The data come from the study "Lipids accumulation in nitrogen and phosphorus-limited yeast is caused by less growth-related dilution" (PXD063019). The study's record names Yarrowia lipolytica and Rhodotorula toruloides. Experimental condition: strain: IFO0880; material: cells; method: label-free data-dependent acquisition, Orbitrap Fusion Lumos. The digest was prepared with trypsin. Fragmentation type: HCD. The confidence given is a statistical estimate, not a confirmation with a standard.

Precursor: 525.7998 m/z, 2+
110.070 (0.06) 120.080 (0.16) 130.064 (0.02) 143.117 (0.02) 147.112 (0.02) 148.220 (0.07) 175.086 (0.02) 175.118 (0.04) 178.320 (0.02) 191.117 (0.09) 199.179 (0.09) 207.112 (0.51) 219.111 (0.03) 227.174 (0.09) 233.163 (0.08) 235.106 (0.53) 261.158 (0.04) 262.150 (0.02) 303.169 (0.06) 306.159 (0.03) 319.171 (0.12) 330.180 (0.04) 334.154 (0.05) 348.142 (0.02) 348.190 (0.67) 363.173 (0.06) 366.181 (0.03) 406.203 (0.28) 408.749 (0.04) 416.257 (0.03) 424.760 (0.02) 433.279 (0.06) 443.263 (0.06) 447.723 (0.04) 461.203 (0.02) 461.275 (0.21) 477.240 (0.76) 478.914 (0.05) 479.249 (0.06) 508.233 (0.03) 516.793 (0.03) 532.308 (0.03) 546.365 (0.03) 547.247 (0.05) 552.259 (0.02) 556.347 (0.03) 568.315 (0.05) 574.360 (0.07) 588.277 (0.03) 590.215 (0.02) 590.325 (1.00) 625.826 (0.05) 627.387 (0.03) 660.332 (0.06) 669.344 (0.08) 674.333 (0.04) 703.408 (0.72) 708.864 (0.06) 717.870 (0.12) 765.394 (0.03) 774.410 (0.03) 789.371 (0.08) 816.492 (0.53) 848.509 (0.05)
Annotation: 175.12: y1 +R | 262.15: y2 +S | 319.17: y3 +G | 406.20: y4 +S | 477.24: y5 +A | 590.33: y6 +L | 703.41: y7 +L | 816.49: y8 +L | 408.75: y8(2+) | 235.11: b2 +SF | 348.19: b3 +L | 461.28: b4 +L | 574.36: b5 +L | 330.18: b3-18 | 443.26: b4-18 | 556.35: b5-18 | 627.39: b6-18 | 207.11: a2 | 433.28: a4 | 546.37: a5 | 516.79: p-18(2+) | 199.18: internal LL-28 | 227.17: internal LL | 233.16: internal FL-28 | 261.16: internal FL | 120.08: F immonium
Candidate: SFLLLASGSR (confident, 99%)
Modifications: none
Calculated mass: 1049.5869 Da
Precursor error: -1.8 ppm
Intensity explained: 79%
Cleavages seen: 8 of 9
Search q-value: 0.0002